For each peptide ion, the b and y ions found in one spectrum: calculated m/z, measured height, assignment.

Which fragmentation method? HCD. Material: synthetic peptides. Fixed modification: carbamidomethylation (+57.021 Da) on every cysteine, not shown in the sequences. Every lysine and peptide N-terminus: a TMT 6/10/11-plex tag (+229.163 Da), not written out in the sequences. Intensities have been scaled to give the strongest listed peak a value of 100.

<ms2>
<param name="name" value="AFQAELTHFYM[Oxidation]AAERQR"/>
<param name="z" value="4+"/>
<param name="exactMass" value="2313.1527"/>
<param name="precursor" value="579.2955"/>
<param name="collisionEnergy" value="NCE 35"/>
<m_z>175.119 230.143 294.664 301.207 303.178 330.183 365.701 439.219 442.212 448.276 459.279 475.895 513.589 520.751 564.306 576.334 588.321 594.285 637.840 647.371 662.814 713.338 719.372 730.395 769.880 776.414 792.890 834.402 869.920 889.498 990.546 1007.484</m_z>
<y>19 6 1 17 5 1 4 1 24 34 7 9 3 13 10 60 1 36 7 62 33 33 4 3 16 100 2 7 7 26 25 1</y>
<assignment>"y1" "y3²⁺" "y4²⁺" "b1" "y2" "y5²⁺" "y6²⁺" "y7²⁺" "y10³⁺" "b2" "y3" "y11³⁺" "y12³⁺" "y8²⁺" "b8²⁺" "b3" "y4" "y9²⁺" "b9²⁺" "b4" "y10²⁺" "y11²⁺" "b10²⁺" "y6" "y12²⁺" "b5" "b11²⁺" "y13²⁺" "y14²⁺" "b6" "b7" "y16²⁺"</assignment>
</ms2>

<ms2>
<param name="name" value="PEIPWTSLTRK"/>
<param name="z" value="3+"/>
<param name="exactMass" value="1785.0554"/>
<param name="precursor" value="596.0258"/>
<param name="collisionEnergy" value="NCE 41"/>
<m_z>266.692 317.216 327.223 373.758 376.276 417.274 456.266 467.798 532.377 560.837 569.350 609.364 633.424 665.906 666.402 705.901 730.427 746.509 833.541 852.482 934.588 953.529 1040.561 1120.668 1153.646 1217.720 1254.693 1330.804 1459.847</m_z>
<y>2 3 1 3 39 4 93 3 2 3 100 61 4 19 19 4 4 2 8 11 11 4 5 12 2 97 3 4 5</y>
<assignment>"y2²⁺" "y3²⁺" "b1" "y4²⁺" "y1" "y5²⁺" "b2" "y6²⁺" "y2" "y7²⁺" "b3" "y8²⁺" "y3" "y9²⁺" "b4" "b10²⁺" "y10²⁺" "y4" "y5" "b5" "y6" "b6" "b7" "y7" "b8" "y8" "b9" "y9" "y10"</assignment>
</ms2>

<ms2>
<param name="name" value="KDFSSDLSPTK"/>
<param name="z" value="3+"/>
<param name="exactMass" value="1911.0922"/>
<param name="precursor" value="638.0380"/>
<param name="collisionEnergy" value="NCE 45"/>
<m_z>287.692 294.218 351.731 376.276 425.265 468.781 477.323 512.297 569.811 574.376 587.428 626.353 661.408 669.869 849.523 889.519 936.555 976.551 1063.583 1138.615 1251.698</m_z>
<y>5 5 81 57 10 10 47 9 100 60 9 4 25 2 2 2 3 2 3 27 3</y>
<assignment>"y3²⁺" "b1²⁺" "b2²⁺" "y1" "b3²⁺" "b4²⁺" "y2" "b5²⁺" "b6²⁺" "y3" "b1" "b7²⁺" "y4" "b8²⁺" "b3" "y6" "b4" "y7" "y8" "b6" "b7"</assignment>
</ms2>

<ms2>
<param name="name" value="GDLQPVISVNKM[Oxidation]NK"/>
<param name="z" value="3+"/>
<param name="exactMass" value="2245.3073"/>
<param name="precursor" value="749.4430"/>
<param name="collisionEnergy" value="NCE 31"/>
<m_z>287.192 376.276 402.219 490.319 497.810 515.303 554.831 604.365 637.354 643.361 647.881 704.423 740.414 802.484 805.488 839.482 866.513 879.005 923.055 936.027 952.567 994.612 1039.599 1108.655 1138.667 1207.723 1252.710 1294.755 1407.839</m_z>
<y>4 16 54 10 4 22 6 6 7 100 14 48 9 45 17 22 8 7 22 8 23 4 9 12 7 4 5 6 5</y>
<assignment>"b1" "y1" "b2" "y2" "y4²⁺" "b3" "y5²⁺" "y6²⁺" "y3" "b4" "y7²⁺" "y8²⁺" "b5" "y10²⁺" "b11²⁺" "b6" "y11²⁺" "b12²⁺" "y12²⁺" "b13²⁺" "b7" "y4" "b8" "y5" "b9" "y6" "b10" "y7" "y8"</assignment>
</ms2>

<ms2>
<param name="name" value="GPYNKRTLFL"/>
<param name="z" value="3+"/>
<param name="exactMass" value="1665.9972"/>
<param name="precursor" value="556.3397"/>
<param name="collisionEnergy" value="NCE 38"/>
<m_z>132.102 279.170 287.192 384.244 503.834 509.808 547.308 560.856 587.858 638.382 642.387 649.403 661.351 690.914 694.924</m_z>
<y>31 100 88 14 16 88 59 10 8 6 12 12 20 94 12</y>
<assignment>"y1" "y2" "b1" "b2" "y6²⁺" "b5²⁺" "b3" "y7²⁺" "b6²⁺" "b7²⁺" "y8²⁺" "y5" "b4" "y9²⁺" "b8²⁺"</assignment>
</ms2>

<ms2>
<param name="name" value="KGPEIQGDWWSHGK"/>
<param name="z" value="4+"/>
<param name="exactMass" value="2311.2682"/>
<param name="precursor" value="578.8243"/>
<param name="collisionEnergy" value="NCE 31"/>
<m_z>285.682 294.218 322.728 329.198 376.276 422.237 433.297 435.776 492.318 515.277 556.347 570.356 584.858 587.428 627.333 642.372 646.341 657.388 735.411 828.451 843.467 870.545 871.967 1283.736</m_z>
<y>43 3 2 22 8 6 66 9 7 24 8 30 3 2 3 100 2 31 39 10 3 1 15 2</y>
<assignment>"y3²⁺" "b1²⁺" "b2²⁺" "y4²⁺" "y1" "y5²⁺" "y2" "b4²⁺" "b5²⁺" "y6²⁺" "b6²⁺" "y3" "b7²⁺" "b1" "b12³⁺" "b8²⁺" "b13³⁺" "y4" "b9²⁺" "b10²⁺" "y5" "b4" "b11²⁺" "b8"</assignment>
</ms2>

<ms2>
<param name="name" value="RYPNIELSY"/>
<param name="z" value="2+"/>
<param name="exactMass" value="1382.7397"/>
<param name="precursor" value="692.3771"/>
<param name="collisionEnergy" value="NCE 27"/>
<m_z>182.081 269.113 380.719 382.197 386.271 437.261 501.782 511.240 549.335 558.324 601.840 760.430 835.420 873.514 998.483 1002.557 1115.641 1202.673</m_z>
<y>14 32 8 4 8 8 100 1 6 78 77 5 2 4 2 24 11 3</y>
<assignment>"y1" "y2" "b4²⁺" "y3" "b1" "b5²⁺" "b6²⁺" "y4" "b2" "b7²⁺" "b8²⁺" "b4" "y7" "b5" "y8" "b6" "b7" "b8"</assignment>
</ms2>

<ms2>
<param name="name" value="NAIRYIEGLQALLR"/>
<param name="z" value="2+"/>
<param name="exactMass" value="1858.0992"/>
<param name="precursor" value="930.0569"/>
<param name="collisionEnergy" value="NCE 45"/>
<m_z>175.119 288.203 344.213 401.287 415.250 472.324 545.316 573.827 600.383 630.369 684.435 694.398 713.467 729.917 770.488 847.499 899.531 1012.615 1089.625 1146.647 1175.678 1259.731 1387.790</m_z>
<y>100 11 62 7 60 9 5 32 7 17 38 55 7 10 24 5 11 12 12 13 17 12 9</y>
<assignment>"y1" "y2" "b1" "y3" "b2" "y4" "b7²⁺" "b8²⁺" "y5" "b9²⁺" "b4" "b10²⁺" "y6" "b11²⁺" "y7" "b5" "y8" "y9" "b7" "b8" "y10" "b9" "b10"</assignment>
</ms2>

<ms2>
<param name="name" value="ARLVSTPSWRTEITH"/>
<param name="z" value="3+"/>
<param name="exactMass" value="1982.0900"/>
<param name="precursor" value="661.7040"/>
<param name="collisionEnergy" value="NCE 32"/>
<m_z>156.077 229.158 257.124 429.274 563.786 807.452 863.994 914.518 1126.564</m_z>
<y>100 4 18 7 7 21 11 36 7</y>
<assignment>"y1" "b2²⁺" "y2" "b6²⁺" "y9²⁺" "b12²⁺" "b13²⁺" "b14²⁺" "y9"</assignment>
</ms2>

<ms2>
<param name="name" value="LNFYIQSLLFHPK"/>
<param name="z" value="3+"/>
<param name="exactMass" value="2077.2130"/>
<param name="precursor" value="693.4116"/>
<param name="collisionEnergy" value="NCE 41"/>
<m_z>237.168 305.697 343.254 376.276 457.297 473.328 604.366 610.387 757.456 767.429 870.540 880.513 1008.572 1095.604 1208.688 1321.772</m_z>
<y>2 4 6 18 10 100 29 6 4 45 2 24 9 11 4 3</y>
<assignment>"y2²⁺" "y3²⁺" "b1" "y1" "b2" "y2" "b3" "y3" "y4" "b4" "y5" "b5" "b6" "b7" "b8" "b9"</assignment>
</ms2>

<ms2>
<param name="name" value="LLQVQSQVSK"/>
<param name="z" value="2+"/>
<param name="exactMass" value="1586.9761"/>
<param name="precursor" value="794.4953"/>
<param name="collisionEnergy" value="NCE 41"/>
<m_z>343.254 376.276 456.338 463.308 562.376 584.397 683.465 690.435 777.467 811.524 898.556 905.525 1004.594 1026.615 1125.683 1132.652 1212.715 1245.736</m_z>
<y>100 30 66 51 25 96 30 11 27 22 10 17 11 10 5 5 1 5</y>
<assignment>"b1" "y1" "b2" "y2" "y3" "b3" "b4" "y4" "y5" "b5" "b6" "y6" "y7" "b7" "b8" "y8" "b9" "y9"</assignment>
</ms2>